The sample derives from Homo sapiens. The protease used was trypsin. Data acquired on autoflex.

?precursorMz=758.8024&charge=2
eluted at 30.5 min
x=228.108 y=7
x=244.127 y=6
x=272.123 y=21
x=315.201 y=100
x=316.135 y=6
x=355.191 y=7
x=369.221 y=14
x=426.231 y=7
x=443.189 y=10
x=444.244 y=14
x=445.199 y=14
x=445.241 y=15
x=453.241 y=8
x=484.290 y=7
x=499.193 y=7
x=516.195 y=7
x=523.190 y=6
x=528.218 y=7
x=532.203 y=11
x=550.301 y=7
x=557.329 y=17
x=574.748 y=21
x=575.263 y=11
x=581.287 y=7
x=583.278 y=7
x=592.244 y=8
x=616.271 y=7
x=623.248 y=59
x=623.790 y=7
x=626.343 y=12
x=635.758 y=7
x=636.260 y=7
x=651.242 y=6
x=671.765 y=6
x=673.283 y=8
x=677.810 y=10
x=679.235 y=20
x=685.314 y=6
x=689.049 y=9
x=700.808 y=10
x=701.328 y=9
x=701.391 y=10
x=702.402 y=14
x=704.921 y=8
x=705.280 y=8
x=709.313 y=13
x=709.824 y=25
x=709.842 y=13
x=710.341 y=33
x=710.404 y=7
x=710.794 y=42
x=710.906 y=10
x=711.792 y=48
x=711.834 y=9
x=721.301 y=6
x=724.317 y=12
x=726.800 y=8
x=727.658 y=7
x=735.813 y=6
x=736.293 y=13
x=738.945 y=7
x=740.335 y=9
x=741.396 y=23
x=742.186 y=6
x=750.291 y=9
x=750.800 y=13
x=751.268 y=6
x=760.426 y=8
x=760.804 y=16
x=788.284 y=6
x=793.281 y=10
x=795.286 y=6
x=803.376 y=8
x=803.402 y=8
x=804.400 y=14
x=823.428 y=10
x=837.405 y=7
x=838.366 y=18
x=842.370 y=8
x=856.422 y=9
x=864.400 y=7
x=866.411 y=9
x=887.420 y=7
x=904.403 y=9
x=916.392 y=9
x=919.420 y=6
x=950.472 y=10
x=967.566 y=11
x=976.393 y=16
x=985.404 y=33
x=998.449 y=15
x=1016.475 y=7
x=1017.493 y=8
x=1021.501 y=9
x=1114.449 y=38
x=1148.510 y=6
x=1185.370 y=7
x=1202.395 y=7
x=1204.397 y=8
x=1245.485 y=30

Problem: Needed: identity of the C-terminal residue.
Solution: K, that is, lysine.

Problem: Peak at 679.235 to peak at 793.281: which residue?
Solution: The separation is 114.046, consistent with asparagine (N) at residue mass 114.043.

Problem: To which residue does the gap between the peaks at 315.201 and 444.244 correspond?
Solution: The peaks are 129.043 apart, matching glutamate (E) with residue mass 129.043.

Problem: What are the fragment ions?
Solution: 315.201 is y3 +PAK, 444.244 is y4 +E, 557.329 is y5 +I, 724.317 is y6 +S[Phospho], 838.366 is y7 +N, 985.404 is y8 +M[Oxidation], 1114.449 is y9 +E, 1245.485 is y10 +M, 623.248 is y10^2, 272.123 is b3 +DGV, 532.203 is b5 +ME, 679.235 is b6 +M[Oxidation], 793.281 is b7 +N, 1202.395 is b10 +S[Phospho]IE, 426.231 is y4-H2O, 626.343 is y6-H3PO4, 887.420 is y8-H3PO4, 1016.475 is y9-H3PO4, 623.790 is y11-H3PO4^2, 1185.370 is b10-NH3, 244.127 is a3, 651.242 is a6, 709.824 is prec-H3PO4^2, 726.800 is prec-CH4SO^2, 750.291 is prec-NH3^2, 750.800 is prec-NH3^2 M+1

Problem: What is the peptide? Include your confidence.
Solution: DGVMEM[Oxidation]NS[Phospho]IEPAK
Chance of being right: 99%

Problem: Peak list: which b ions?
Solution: b3, b5, b6, b7 and b10.

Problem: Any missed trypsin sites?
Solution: No missed cleavages.

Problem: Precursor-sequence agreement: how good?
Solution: Taking 758.8066 as the calculated m/z, the error equals -5.5 ppm.

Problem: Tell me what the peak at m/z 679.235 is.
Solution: The peak at m/z 679.235 comes from b6, that is, the first 6 residues (DGVMEM), charge 1+.